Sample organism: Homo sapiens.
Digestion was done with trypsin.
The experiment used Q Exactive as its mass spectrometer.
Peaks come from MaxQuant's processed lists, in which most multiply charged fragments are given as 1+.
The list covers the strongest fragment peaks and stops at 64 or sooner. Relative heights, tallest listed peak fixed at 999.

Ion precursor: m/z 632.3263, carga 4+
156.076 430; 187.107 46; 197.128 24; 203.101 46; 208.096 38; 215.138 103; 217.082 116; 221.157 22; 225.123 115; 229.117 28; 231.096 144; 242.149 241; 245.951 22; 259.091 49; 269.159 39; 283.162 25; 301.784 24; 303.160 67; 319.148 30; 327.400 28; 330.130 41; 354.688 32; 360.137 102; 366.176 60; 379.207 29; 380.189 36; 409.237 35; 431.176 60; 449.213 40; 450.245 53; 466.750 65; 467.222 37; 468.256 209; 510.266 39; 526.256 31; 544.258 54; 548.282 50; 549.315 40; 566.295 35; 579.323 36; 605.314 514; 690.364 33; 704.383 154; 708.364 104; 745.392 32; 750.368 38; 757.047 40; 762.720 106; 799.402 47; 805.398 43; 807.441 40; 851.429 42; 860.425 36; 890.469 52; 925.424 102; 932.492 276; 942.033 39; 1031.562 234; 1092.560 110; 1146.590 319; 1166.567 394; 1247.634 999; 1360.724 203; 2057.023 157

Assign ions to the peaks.
156.076 -> y1 +H; 269.159 -> y2 +I; 468.256 -> y4 +AQ; 605.314 -> y5 +H; 303.160 -> y5^2; 704.383 -> y6 +V; 409.237 -> y7^2 +L; 932.492 -> y8 +D; 466.750 -> y8^2; 1031.562 -> y9 +V; 1146.590 -> y10 +D; 1247.634 -> y11 +T; 1360.724 -> y12 +I; 745.392 -> y13^2 +E; 860.425 -> y15^2 +TE; 2057.023 -> y18 +HTV; 242.149 -> b2 +LQ; 708.364 -> b6; 354.688 -> b6^2; 807.441 -> b7 +V; 1166.567 -> b10 +TEE; 379.207 -> y3-H2O; 380.189 -> y3-NH3; 450.245 -> y4-H2O; 851.429 -> y15-H2O^2; 225.123 -> b2-NH3; 890.469 -> b8-H2O; 197.128 -> IT-H2O internal; 203.101 -> TE-CO internal; 215.138 -> IT internal; 217.082 -> TD internal; 229.117 -> VE internal; 231.096 -> TE internal; 259.091 -> EE internal; 330.130 -> DVD internal; 360.137 -> TEE internal; 366.176 -> VEH internal; 431.176 -> TDVD internal; 467.222 -> VEHT internal

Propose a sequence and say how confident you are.
LQVEHTVTEEITDVDLVHAQIH, almost certain

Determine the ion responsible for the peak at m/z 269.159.
m/z 269.159 is assigned as y2, that is, the last 2 residues (IH), charge 1+.

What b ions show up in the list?
b2, b6, b7 and b10.

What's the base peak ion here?
Ion: y11. m/z: 1247.634. Corresponds to the last 11 residues (TDVDLVHAQIH), charge 1+.